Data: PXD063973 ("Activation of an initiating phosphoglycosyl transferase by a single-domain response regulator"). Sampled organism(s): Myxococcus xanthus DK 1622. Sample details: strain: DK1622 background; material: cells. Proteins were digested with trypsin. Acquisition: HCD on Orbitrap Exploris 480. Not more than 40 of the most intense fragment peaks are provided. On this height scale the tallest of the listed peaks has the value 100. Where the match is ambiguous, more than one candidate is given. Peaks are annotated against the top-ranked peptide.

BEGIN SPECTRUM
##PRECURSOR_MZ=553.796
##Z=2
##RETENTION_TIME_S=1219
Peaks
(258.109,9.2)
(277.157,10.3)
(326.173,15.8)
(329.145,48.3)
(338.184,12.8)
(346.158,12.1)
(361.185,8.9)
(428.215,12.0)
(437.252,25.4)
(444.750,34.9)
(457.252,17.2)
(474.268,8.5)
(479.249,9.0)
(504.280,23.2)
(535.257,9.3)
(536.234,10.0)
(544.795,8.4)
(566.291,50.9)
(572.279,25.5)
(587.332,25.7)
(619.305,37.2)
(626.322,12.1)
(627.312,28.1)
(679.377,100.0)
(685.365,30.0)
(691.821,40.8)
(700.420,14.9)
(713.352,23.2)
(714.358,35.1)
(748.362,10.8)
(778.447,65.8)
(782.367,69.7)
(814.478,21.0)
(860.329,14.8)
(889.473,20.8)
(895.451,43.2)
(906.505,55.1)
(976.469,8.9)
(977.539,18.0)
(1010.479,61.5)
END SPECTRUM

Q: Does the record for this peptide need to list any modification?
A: Modifications to report: none.

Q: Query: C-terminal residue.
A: It is arginine (R).

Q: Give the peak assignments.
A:
  338.184 y2
  437.252 y3
  566.291 y4
  679.377 y5
  778.447 y6
  906.505 y7
  329.145 b3
  428.215 b4
  889.473 y7-NH3
  444.750 y7-H2O++
  544.795 precursor-H2O++

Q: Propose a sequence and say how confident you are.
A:
1) AEQVLEVYR, 99%
Another precursor seems to contribute: KYNLLIGER [z=2] - y3 361.185, y4 474.268, y7 814.478, y8 977.539